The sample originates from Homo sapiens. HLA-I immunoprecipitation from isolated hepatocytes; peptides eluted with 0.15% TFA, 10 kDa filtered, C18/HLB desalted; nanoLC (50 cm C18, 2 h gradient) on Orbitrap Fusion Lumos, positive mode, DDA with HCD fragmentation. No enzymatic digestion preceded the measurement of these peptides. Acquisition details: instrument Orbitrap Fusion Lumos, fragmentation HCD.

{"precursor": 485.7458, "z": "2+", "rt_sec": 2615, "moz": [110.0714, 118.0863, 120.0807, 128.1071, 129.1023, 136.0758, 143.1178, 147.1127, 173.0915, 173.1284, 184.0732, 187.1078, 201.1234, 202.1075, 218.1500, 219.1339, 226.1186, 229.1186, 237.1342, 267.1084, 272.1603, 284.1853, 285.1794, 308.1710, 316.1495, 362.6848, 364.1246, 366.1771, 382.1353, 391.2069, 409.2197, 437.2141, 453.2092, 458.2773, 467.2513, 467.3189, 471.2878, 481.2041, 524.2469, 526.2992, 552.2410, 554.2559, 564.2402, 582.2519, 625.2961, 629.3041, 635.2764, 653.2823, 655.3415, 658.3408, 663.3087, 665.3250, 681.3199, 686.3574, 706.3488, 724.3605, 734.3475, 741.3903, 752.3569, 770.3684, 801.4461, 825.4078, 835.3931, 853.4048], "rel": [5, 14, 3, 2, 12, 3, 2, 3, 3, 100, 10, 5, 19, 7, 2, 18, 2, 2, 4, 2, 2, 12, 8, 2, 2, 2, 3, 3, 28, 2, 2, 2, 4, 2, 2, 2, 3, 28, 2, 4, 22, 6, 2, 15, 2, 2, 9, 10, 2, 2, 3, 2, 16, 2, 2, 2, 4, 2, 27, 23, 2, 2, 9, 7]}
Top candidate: SLDEHVATV
How sure: very high
Intensity explained: 71%; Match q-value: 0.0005; Measured neutral mass: 969.477 Da; Residues the ladder does not order: S1-L2
Matched peaks: {"173.1284": "a(2)", "481.2041": "DEHV internal", "382.1353": "DEH internal", "752.3569": "b(7)", "770.3684": "y(7)", "201.1234": "b(2)", "219.1339": "y(2)", "681.3199": "b(6)", "582.2519": "b(5)", "118.0863": "y(1)", "835.3931": "b(8)-H2O", "853.4048": "b(8)", "554.2559": "a(5)", "110.0714": "immonium H", "734.3475": "b(7)-H2O", "526.2992": "y(5)", "237.1342": "HV internal", "173.0915": "AT internal", "366.1771": "EHV internal", "663.3087": "b(6)-H2O", "364.1246": "DEH-H2O internal", "724.3605": "a(7)", "229.1186": "LD internal", "564.2402": "b(5)-H2O", "267.1084": "EH internal", "655.3415": "y(6)", "316.1495": "b(3)", "272.1603": "y(3)-H2O", "308.1710": "HVA internal", "825.4078": "a(8)", "409.2197": "HVAT internal", "437.2141": "EHVA internal"}